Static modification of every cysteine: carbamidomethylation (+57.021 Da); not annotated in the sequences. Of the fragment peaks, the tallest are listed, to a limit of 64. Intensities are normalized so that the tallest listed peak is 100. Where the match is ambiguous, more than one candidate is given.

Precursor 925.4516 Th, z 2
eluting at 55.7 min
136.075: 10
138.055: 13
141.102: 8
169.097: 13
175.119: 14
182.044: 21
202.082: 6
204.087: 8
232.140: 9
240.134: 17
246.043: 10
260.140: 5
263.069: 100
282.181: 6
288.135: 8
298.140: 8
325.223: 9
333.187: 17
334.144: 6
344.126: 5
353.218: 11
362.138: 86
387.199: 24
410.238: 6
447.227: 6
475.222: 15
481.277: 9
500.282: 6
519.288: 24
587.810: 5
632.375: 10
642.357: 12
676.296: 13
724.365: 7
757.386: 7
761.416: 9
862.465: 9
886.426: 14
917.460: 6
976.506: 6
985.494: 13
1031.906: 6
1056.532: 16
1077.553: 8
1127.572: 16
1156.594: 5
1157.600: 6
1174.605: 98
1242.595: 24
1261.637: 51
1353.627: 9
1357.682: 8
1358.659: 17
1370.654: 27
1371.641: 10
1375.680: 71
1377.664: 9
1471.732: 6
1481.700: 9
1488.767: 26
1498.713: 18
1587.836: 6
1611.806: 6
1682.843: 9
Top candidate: DM(ox)VLNSPTNTEISVTGR - firm
Modified residues: oxidation on M2 | Elemental formula: C75H128N22O30S | Source protein: Complement C3 (LOC127354389, A0A8C4HN87) | Location: 953-969 | Measured neutral mass: 1848.889 Da | Stretches of unproven order: D1-M2, S13-V14
Annotated peaks: 263.07 = b2, 1174.61 = y11, 362.14 = b3, 1375.68 = y13, 1261.64 = y12, 1488.77 = y14, 519.29 = y5, 1358.66 = y13-NH3, 333.19 = y3, 475.22 = b4, 175.12 = y1, 676.30 = b6, 632.38 = y6, 862.47 = y8, 232.14 = y2, 761.42 = y7, 298.14 = b3-CH4SO, 1077.55 = y10, 976.51 = y9, 1157.60 = y11-H2O M+1, 1471.73 = y14-NH3, 334.14 = a3, 202.08 = internal NS, 447.23 = a4, 1587.84 = y15, 344.13 = b3-H2O, 587.81 = y11 2+, 1156.59 = y11-H2O

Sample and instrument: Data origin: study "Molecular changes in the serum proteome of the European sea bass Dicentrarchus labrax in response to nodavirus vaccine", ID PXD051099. Sample from Dicentrarchus labrax. Peptides were generated by digestion with trypsin. Note that the instrument was Orbitrap Exploris 480.